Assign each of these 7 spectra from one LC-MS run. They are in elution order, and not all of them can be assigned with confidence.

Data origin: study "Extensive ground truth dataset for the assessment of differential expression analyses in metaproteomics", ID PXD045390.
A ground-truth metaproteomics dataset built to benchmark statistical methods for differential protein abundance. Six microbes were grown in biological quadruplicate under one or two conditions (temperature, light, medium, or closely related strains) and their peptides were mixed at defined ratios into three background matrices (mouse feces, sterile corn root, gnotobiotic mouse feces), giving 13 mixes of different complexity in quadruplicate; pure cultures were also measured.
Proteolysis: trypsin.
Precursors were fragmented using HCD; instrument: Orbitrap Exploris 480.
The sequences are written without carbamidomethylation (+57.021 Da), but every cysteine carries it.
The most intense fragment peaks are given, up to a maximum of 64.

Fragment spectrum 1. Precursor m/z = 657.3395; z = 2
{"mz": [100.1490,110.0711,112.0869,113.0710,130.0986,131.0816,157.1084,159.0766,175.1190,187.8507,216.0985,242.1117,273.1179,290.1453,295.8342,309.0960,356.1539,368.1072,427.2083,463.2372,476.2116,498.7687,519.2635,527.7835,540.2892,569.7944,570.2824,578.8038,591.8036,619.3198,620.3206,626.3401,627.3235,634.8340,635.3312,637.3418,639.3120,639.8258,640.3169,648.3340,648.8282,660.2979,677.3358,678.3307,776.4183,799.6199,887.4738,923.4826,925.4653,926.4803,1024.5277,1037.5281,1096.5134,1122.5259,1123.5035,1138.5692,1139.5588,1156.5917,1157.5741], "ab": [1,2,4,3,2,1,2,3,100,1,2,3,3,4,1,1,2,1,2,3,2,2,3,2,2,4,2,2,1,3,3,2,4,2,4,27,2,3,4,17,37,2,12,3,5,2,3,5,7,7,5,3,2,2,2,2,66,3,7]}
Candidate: ASTNFRPLHDR, 99%
Backbone bonds with an ion: 7 of 10
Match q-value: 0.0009
Species: Rhizobium leguminosarum
Explained peaks: y1 = 175.1190, y2 = 290.1453, y3 = 427.2083, y4 = 540.2892, y5 = 637.3418, y8 2+ = 527.7835, b2 = 159.0766, b6 = 677.3358, b8 = 887.4738, b9 = 1024.5277, b10 = 1139.5588, b10 2+ = 570.2824, y1-H2O = 157.1084, y2-NH3 = 273.1179, y5-NH3 = 620.3206, y6-NH3 = 776.4183, y7-NH3 = 923.4826, y8-NH3 = 1037.5281, y8-NH3 2+ = 519.2635, y9-NH3 = 1138.5692, y9-NH3 2+ = 569.7944, b3-H2O = 242.1117, b4-H2O = 356.1539, b10-NH3 = 1122.5259, a2 = 131.0816, p-H2O 2+ = 648.3340, p-NH3 2+ = 648.8282, int(TN) = 216.0985, immonium H = 110.0711, immonium R-NH3 = 112.0869

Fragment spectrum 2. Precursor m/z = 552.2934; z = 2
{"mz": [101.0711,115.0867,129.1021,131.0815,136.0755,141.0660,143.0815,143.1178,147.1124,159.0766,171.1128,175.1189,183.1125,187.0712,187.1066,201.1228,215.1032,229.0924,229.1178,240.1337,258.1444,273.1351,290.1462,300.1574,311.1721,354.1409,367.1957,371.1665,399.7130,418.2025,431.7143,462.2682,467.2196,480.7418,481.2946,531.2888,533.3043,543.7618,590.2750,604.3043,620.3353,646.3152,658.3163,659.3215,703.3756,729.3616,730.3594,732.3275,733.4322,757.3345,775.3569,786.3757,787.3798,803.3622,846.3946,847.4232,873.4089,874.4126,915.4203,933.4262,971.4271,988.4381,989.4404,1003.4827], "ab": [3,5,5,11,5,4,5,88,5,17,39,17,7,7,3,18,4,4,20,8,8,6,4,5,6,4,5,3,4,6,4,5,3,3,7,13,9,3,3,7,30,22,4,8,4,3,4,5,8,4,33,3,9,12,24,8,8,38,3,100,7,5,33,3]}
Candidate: AANNLSASSLR, 90%
Backbone bonds with an ion: 7 of 10
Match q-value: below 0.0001
Explained peaks: y1 = 175.1189, y4 = 462.2682, y5 = 533.3043, y6 = 620.3353, b2 = 143.0815, b4 = 371.1665, b8 = 729.3616, b4-NH3 = 354.1409, b5-NH3 = 467.2196, a2 = 115.0867
Looks chimeric with: AVSAEDLQDR/2 at m/z 552.27, with b2 = 171.1128, b3 = 258.1444, y2 = 290.1462, y3 = 418.2025, y4 = 531.2888, y5 = 646.3152, y6 = 775.3569, y7 = 846.3946, y8 = 933.4262

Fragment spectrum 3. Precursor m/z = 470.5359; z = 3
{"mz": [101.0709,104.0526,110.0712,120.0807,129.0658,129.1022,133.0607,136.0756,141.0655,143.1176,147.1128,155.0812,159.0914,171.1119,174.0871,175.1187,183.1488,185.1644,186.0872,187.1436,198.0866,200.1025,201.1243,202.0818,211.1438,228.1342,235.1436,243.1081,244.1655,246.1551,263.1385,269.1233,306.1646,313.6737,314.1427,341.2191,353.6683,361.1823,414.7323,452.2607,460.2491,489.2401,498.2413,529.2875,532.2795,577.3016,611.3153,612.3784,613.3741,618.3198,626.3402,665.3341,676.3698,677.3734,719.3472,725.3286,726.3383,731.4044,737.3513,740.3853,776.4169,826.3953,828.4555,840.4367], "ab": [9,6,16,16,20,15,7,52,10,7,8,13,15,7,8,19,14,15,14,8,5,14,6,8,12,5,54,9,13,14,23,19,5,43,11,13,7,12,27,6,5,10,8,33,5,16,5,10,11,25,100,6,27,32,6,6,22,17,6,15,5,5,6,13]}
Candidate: NSGMFM(+15.99)DIHDAR, 50%; NSGM(+15.99)FMDIHDAR, 40%
Species: Rhizobium johnstonii
Explained peaks for the leading candidate: y1 = 175.1187, y2 = 246.1551, y3 = 361.1823, y4 = 498.2413, y5 2+ = 306.1646, b2 = 202.0818, a2 = 174.0871, immonium M = 104.0526, immonium H = 110.0712, immonium F = 120.0807
Looks chimeric with: AGANPPWAR/2 at m/z 470.24, with b2 = 129.0658, b3 = 200.1025, b4 = 314.1427, y4 = 529.2875, y5 = 626.3402, y6 = 740.3853

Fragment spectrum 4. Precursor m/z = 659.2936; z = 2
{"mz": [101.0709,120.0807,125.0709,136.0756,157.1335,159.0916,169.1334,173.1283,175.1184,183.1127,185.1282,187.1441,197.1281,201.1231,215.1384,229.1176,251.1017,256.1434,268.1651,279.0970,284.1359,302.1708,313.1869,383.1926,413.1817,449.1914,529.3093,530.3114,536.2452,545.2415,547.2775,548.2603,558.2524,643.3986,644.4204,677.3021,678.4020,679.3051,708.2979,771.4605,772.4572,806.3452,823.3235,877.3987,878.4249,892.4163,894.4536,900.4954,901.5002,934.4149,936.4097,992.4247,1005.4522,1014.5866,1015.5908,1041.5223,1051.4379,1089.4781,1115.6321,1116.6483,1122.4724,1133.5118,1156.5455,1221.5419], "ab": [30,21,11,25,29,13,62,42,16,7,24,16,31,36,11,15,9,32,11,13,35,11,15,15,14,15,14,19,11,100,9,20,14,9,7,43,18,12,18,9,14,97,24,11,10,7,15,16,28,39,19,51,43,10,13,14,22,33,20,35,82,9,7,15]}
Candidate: LDPWEEVCNR, 90%
Backbone bonds with an ion: 7 of 9
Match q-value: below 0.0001
Explained peaks: y1 = 175.1184, y3 = 449.1914, y4 = 548.2603, y5 = 677.3021, y6 = 806.3452, y7 = 992.4247, y8 = 1089.4781, y8 2+ = 545.2415, b2 = 229.1176, a2 = 201.1231, int(PWE) = 413.1817, immonium W = 159.0916

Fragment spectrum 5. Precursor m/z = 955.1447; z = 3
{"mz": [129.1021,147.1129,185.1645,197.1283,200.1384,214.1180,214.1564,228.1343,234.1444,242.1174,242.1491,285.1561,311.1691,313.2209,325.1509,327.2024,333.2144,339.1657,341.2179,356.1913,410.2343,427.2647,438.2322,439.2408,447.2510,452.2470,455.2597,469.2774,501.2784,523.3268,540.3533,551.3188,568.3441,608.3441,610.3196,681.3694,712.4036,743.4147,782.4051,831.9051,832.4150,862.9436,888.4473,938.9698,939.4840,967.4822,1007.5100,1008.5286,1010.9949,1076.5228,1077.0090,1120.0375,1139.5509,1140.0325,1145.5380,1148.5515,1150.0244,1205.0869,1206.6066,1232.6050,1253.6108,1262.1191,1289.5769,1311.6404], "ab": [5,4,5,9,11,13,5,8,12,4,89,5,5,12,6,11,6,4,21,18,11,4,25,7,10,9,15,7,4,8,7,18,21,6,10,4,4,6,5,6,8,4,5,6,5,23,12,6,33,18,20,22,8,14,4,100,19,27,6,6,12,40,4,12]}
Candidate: GAIVNLGSMSGTICNRPQPQTAYNVSK, 99%
Backbone bonds with an ion: 18 of 26
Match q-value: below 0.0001
Explained peaks: y1 = 147.1129, y2 = 234.1444, y3 = 333.2144, y4 = 447.2510, y5 = 610.3196, y7 = 782.4051, y9 = 1007.5100, y14 2+ = 831.9051, y15 2+ = 888.4473, y16 2+ = 938.9698, y17 2+ = 967.4822, y18 2+ = 1010.9949, y19 2+ = 1076.5228, y20 2+ = 1120.0375, y21 2+ = 1148.5515, y22 2+ = 1205.0869, y23 2+ = 1262.1191, y24 2+ = 1311.6404, b3 = 242.1491, b4 = 341.2179, b5 = 455.2597, b6 = 568.3441, b8 = 712.4036, y1-H2O = 129.1021, y21-H2O 2+ = 1139.5509, y21-NH3 2+ = 1140.0325, y23-NH3 2+ = 1253.6108, b5-NH3 = 438.2322, b6-NH3 = 551.3188, b7-NH3 = 608.3441, a3 = 214.1564, a4 = 313.2209, a5 = 427.2647, a6 = 540.3533, int(NL-CO) = 200.1384, int(VN) = 214.1180, int(NL) = 228.1343, int(NLG) = 285.1561, int(IVN) = 327.2024

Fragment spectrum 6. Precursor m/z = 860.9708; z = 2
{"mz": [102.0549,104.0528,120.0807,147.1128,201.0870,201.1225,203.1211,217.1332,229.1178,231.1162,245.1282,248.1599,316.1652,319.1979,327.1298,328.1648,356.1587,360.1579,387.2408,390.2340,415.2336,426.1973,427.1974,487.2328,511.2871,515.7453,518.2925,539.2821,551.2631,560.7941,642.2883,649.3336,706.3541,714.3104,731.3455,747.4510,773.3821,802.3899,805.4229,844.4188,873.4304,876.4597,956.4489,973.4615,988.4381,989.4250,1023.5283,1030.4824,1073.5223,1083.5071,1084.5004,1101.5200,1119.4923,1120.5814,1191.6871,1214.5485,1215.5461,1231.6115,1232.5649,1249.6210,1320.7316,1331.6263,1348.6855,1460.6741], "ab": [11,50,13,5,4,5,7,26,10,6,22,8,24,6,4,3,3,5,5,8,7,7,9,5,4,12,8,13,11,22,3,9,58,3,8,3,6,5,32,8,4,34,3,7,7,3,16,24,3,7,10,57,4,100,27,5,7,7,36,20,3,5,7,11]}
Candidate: LSEAEPTFVAQFLLR, 90%
Backbone bonds with an ion: 4 of 14
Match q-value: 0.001
Explained peaks: y6 = 747.4510, y10 = 1191.6871, y11 = 1320.7316, b2 = 201.1225, immonium E = 102.0549, immonium F = 120.0807
Looks chimeric with: LPDNVSFAEGAMVEPFAVGMQAATK/3 at m/z 860.76, with y1 = 147.1128, y2 = 248.1599, y3 = 319.1979, y4 = 390.2340, y5 = 518.2925, b5 = 539.2821, y6 = 649.3336, y7 = 706.3541, b7 = 773.3821, y8 = 805.4229, b8 = 844.4188, y9 = 876.4597, b9 = 973.4615, y10 = 1023.5283, b10 = 1030.4824, b11 = 1101.5200, y11 = 1120.5814, b12 = 1232.5649, y12 = 1249.6210, b13 = 1331.6263, y13 = 1348.6855, b14 = 1460.6741

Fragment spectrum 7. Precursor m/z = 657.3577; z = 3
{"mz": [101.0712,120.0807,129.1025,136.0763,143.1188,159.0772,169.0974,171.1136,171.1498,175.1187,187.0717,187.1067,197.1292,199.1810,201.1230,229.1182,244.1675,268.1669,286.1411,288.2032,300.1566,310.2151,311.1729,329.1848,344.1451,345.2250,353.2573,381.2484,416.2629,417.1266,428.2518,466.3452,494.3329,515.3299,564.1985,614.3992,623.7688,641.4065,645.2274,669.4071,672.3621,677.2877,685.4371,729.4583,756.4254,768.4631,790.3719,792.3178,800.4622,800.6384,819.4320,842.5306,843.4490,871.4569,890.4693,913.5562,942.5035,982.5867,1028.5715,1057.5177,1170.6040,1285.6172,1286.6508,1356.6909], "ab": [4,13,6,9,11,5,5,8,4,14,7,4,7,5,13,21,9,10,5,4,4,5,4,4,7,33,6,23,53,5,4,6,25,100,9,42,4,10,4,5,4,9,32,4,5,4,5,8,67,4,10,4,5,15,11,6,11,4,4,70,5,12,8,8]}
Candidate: APVIIFDDADIDAVVAGIR, 99%
Backbone bonds with an ion: 17 of 18
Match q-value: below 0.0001
Explained peaks: y1 = 175.1187, y2 = 288.2032, y3 = 345.2250, y4 = 416.2629, y5 = 515.3299, y6 = 614.3992, y7 = 685.4371, y8 = 800.4622, y9 = 913.5562, y10 = 1028.5715, b2 = 169.0974, b3 = 268.1669, b4 = 381.2484, b5 = 494.3329, b6 = 641.4065, b7 = 756.4254, b8 = 871.4569, b9 = 942.5035, b10 = 1057.5177, b11 = 1170.6040, b12 = 1285.6172, y16-NH3 2+ = 843.4490, a4 = 353.2573, int(AV-CO) = 143.1188, int(DA-CO) = 159.0772, int(AV) = 171.1136, int(DA) = 187.0717, int(PV) = 197.1292, int(DI-CO) = 201.1230, int(DI) = 229.1182, int(DAV) = 286.1411, int(ADI) = 300.1566, int(PVI) = 310.2151, int(DID) = 344.1451, int(DDAD) = 417.1266, immonium F = 120.0807